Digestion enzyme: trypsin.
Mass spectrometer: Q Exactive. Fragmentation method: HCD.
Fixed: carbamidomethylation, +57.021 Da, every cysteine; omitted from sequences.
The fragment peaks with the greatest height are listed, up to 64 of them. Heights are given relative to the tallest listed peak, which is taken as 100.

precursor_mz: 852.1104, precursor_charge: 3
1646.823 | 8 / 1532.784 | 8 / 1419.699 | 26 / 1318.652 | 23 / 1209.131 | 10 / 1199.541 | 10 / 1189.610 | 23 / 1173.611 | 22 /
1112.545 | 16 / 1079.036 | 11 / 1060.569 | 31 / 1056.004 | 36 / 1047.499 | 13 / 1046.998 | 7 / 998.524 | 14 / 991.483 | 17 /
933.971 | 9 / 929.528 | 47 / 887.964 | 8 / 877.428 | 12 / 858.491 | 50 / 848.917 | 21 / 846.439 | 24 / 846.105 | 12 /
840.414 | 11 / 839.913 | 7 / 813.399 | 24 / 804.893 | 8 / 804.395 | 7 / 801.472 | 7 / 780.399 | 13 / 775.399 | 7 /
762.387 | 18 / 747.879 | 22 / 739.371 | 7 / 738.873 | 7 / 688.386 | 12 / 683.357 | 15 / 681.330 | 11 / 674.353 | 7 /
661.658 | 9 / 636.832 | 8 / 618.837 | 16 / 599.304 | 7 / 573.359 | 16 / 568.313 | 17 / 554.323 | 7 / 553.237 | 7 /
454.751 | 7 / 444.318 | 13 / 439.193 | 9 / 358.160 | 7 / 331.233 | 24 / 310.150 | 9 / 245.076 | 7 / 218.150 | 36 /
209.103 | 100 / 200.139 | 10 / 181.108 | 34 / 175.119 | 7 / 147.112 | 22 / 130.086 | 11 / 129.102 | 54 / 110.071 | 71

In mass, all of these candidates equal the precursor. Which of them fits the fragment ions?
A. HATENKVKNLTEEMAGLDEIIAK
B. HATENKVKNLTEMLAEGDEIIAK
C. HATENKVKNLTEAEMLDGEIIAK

Candidate A, HATENKVKNLTEEMAGLDEIIAK. Matched ions (b and y): 36 for A, 28 for B and 28 for C.

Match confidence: 0.99
Identified fragments: [(147.112, "y1"), (218.150, "y2"), (331.233, "y3"), (444.318, "y4"), (573.359, "y5"), (688.386, "y6"), (801.472, "y7"), (858.491, "y8"), (929.528, "y9"), (1060.569, "y10"), (1189.610, "y11"), (1318.652, "y12"), (1419.699, "y13"), (1532.784, "y14"), (1646.823, "y15"), (887.964, "y16^2"), (1173.611, "y21^2"), (1209.131, "y22^2"), (209.103, "b2"), (310.150, "b3"), (439.193, "b4"), (553.237, "b5"), (681.330, "b6"), (780.399, "b7"), (454.751, "b8^2"), (568.313, "b10^2"), (618.837, "b11^2"), (683.357, "b12^2"), (747.879, "b13^2"), (813.399, "b14^2"), (848.917, "b15^2"), (877.428, "b16^2"), (933.971, "b17^2"), (991.483, "b18^2"), (1056.004, "b19^2"), (1112.545, "b20^2"), (129.102, "y1-18"), (130.086, "y1-17"), (200.139, "y2-18"), (762.387, "b7-18"), (674.353, "b12-18^2"), (738.873, "b13-18^2"), (739.371, "b13-17^2"), (804.395, "b14-18^2"), (804.893, "b14-17^2"), (839.913, "b15-18^2"), (1046.998, "b19-18^2"), (1047.499, "b19-17^2"), (181.108, "a2"), (846.105, "parent-18^3"), (846.439, "parent-17^3"), (245.076, "DE internal"), (358.160, "LDE internal"), (110.071, "H immonium"), (840.414, "b15-18^2 isotope")]